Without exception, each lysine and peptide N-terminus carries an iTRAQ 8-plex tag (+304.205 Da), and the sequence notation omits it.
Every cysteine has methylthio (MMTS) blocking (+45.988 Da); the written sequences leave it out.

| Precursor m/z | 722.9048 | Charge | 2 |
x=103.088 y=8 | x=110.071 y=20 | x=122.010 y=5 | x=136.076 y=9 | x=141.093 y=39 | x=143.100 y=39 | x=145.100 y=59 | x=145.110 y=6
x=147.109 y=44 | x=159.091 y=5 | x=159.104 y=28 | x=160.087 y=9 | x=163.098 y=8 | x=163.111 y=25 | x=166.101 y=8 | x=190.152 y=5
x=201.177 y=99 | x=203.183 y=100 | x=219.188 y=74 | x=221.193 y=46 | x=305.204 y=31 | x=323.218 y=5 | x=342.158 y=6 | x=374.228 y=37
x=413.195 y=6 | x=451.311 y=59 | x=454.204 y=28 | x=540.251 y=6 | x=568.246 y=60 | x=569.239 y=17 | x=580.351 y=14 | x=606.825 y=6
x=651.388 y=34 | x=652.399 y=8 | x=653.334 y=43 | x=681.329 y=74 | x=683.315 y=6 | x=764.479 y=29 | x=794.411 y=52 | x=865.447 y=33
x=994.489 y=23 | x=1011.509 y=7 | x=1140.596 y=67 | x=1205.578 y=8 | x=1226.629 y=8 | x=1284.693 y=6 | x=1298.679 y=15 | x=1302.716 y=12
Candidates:
1) CNLLAEK 0.98
PTMs: only the fixed ones; Precursor error: -6.1 ppm; Intensity explained: 37%; Backbone bonds with an ion: 6 of 6; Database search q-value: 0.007; Taxon: Bos taurus; Observed mass: 1443.795 Da
Ions assigned: {"451.311": "y1", "580.351": "y2", "651.388": "y3", "764.479": "y4", "454.204": "b1", "568.246": "b2", "681.329": "b3", "794.411": "b4", "865.447": "b5", "994.489": "b6", "374.228": "y4-NH3²⁺", "540.251": "a2", "653.334": "a3"}

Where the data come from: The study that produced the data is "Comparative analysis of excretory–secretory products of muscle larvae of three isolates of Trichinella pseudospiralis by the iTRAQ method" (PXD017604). The sample was obtained from Trichinella pseudospiralis. Excretory-secretory products of muscle larvae from three geographic isolates of Trichinella pseudospiralis (Russia, USA, Australia) were compared by iTRAQ-based quantitative proteomics. Each isolate was labelled with two iTRAQ channels, and all six were pooled, so every run holds all isolates. Experimental condition: material: excretory-secretory products of muscle larvae; time: muscle larva stage; isolates mixed: USA, Australia, Russia (2 channels each). Proteolytic enzyme: trypsin. The experiment used Q Exactive as its mass spectrometer.